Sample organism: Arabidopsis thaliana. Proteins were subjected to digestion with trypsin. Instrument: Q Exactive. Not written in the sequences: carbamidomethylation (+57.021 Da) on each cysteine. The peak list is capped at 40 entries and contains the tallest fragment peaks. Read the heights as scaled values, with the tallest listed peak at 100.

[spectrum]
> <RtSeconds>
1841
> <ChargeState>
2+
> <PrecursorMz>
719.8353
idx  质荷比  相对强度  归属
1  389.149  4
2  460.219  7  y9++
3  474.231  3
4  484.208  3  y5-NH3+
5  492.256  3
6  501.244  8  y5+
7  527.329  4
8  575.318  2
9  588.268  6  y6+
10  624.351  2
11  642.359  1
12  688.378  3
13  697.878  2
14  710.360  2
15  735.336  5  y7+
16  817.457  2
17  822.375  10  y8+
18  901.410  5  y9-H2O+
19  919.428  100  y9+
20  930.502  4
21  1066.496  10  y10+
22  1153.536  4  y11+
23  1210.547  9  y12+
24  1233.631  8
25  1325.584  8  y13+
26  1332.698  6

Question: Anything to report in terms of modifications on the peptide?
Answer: No modification to report.

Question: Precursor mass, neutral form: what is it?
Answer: By the relation M = (m/z − 1.00728) × 2, M is 1437.656 Da.

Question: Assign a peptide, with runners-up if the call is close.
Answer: IDGSFPSFSPGGDR (0.99)